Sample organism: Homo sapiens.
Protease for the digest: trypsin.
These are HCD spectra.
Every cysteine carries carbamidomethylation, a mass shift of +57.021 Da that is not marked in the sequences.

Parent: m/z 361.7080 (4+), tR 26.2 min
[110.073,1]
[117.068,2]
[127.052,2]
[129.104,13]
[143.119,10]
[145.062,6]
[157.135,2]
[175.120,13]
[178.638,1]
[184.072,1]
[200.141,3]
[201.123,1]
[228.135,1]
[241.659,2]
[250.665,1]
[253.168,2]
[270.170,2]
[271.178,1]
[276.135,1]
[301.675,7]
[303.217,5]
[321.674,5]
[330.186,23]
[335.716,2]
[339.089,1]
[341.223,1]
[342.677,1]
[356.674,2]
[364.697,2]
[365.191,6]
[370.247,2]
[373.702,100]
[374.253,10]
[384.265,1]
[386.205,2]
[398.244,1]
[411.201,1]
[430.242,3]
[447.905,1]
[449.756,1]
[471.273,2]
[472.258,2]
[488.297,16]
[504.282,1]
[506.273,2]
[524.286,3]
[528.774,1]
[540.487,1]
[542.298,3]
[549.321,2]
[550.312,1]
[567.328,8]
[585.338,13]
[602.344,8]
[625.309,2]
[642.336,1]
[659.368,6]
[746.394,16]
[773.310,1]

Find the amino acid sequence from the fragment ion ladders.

The neutral mass of the precursor (m/z 361.7080, 4+) is 1442.803 Da.

For the y series, read from the C-terminus and start from water plus a proton (19.018):
y1 175.120: +156.102 = R
y2 303.217: +128.097 = K
y3 374.253: +71.036 = A
y4 488.297: +114.044 = N
y5 602.344: +114.047 = N
y6 659.368: +57.024 = G
y7 746.394: +87.026 = S
Step from the final y ion to the whole peptide (MH+): 697.42 = an open gap

Here is the b series, read from the N-terminus and starting from a proton (1.007):
b2 200.141: +199.134 = possibly A + K (order not shown)
b3 271.178: +71.037 = A
b4 384.265: +113.087 = L/I
b ion 585.338: +201.073 = possibly N + S (order not shown)

Across the two ladders, b 585.338 to the complement of y 746.394: 113.09 = L/I

Putting the steps together: (199.134 Da)AL(201.073 Da)LSGNNAKR. This is not a full sequence. L stands for leucine or isoleucine, which have the same mass.

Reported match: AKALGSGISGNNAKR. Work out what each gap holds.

199.134: AK, 199.132 by calculation
201.073: GSG, 201.075 by calculation
Whole peptide: calculated 1442.795 Da, measured 1442.803.

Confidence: 99%
Ion assignments:
| m/z | ion |
|---|---|
| 373.702 | y7^2+ |
| 330.186 | y6^2+ |
| 746.394 | y7 |
| 488.297 | y4 |
| 585.338 | b7 |
| 175.120 | y1 |
| 374.253 | y3 |
| 567.328 | b7-18 |
| 602.344 | y5 |
| 301.675 | y5^2+ |
| 659.368 | y6 |
| 365.191 | y7-17^2+ |
| 145.062 | int. GS |
| 303.217 | y2 |
| 321.674 | y6-17^2+ |
| 430.242 | y8^2+ |
| 200.141 | b2 |
| 471.273 | y4-17 |
| 117.068 | int. GS-28 |
| 127.052 | int. GS-18 |
| 364.697 | y7-18^2+ |
| 253.168 | b3-18 |
| 370.247 | int. KALG |
| 642.336 | y6-17 |
| 384.265 | b4 |
| 271.178 | b3 |
| 201.123 | int. IS |
| 449.756 | y9-18^2+ |